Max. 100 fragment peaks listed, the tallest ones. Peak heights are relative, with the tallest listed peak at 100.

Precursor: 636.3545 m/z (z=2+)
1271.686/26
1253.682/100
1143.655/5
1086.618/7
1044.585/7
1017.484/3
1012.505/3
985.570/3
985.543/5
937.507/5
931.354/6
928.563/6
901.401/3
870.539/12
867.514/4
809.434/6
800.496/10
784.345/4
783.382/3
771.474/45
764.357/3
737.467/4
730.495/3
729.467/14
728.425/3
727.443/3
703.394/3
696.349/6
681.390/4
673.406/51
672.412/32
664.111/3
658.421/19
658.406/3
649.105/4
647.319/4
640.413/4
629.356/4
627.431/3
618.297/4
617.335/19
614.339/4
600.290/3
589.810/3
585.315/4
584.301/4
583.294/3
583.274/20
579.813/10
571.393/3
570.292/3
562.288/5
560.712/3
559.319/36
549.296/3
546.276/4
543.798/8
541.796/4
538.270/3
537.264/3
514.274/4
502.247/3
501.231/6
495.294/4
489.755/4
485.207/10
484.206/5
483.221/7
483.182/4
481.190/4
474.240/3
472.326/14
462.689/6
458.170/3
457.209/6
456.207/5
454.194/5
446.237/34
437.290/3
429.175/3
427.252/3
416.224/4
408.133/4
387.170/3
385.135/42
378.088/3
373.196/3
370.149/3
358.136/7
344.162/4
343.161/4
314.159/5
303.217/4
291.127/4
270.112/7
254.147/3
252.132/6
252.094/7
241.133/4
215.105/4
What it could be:
- QGTDVVLIEAAR (very strong, 99%)
Mods: none | Cleavages seen: 8 of 11 | Protein match: D-amino acid oxidase family protein (BruAb2_0462, Q578Q0) | Taxon: Brucella abortus | Observed mass: 1270.694 Da
Matched peaks: 446.237 y4 | 559.319 y5 | 672.412 y6 | 771.474 y7 | 870.539 y8 | 985.570 y9 | 1086.618 y10 | 1143.655 y11 | 501.231 b5 | 270.112 b3-NH3 | 385.135 b4-NH3 | 483.221 b5-H2O | 484.206 b5-NH3 | 583.274 b6-NH3 | 696.349 b7-NH3 | 809.434 b8-NH3 | 937.507 b9-H2O

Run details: The sample derives from Brucella abortus. Recorded for this sample: material: cell lysate; extract: Strep-tag affinity pull-down of MpcA (MagStrep XT beads). The protease used was trypsin. Tandem mass spectra were obtained on timsTOF Pro.